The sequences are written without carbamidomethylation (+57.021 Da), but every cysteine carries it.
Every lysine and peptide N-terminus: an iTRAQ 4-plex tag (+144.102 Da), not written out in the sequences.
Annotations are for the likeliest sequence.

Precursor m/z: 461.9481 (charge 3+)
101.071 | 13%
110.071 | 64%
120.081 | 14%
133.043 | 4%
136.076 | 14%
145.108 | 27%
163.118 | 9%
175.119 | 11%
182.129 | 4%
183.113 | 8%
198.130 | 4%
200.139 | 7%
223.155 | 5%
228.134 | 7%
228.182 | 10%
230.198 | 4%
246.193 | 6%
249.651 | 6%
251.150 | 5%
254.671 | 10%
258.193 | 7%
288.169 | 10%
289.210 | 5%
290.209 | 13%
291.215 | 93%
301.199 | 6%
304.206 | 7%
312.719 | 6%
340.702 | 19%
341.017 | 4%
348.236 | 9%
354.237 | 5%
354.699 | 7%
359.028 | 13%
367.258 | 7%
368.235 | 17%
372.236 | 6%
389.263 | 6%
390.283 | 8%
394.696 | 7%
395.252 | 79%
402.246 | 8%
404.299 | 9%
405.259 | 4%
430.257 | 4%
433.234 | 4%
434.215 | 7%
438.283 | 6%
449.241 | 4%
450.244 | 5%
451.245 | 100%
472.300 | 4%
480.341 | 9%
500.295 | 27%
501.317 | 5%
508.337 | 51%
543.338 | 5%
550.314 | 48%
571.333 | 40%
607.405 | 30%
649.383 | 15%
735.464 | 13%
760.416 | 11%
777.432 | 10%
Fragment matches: {"291.215": "y1 +K", "451.245": "y2 +C", "550.314": "y3 +V", "649.383": "y4 +V", "258.193": "b1 +L", "395.252": "b2 +H", "198.130": "b2^2", "508.337": "b3 +I", "254.671": "b3^2", "607.405": "b4 +V", "304.206": "b4^2", "735.464": "b5 +Q", "368.235": "b5^2", "433.234": "y2-18", "434.215": "y2-17", "760.416": "y5-17", "230.198": "a1", "367.258": "a2", "480.341": "a3", "200.139": "int(VQ-28)", "223.155": "int(HI-28)", "228.134": "int(VQ)", "251.150": "int(HI)", "101.071": "imm(Q)", "110.071": "imm(H)", "133.043": "imm(C(cam))", "145.108": "tag ion"}
Suggested sequence: LHIVQVVCK
Certainty: 0.99
Monoisotopic mass: 1382.8312 Da; Intensity explained: 66%; Cleavages seen: 8 of 8; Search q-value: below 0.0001; Organism: Mus musculus

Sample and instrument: Sample organism: Mus musculus. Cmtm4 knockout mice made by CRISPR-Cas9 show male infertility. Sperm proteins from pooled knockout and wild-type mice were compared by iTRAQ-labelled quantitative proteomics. Sample details: material: sperm; itraq mix: Cmtm4 knockout and wild type. Digestion protease: trypsin. The experiment used Q Exactive as its mass spectrometer.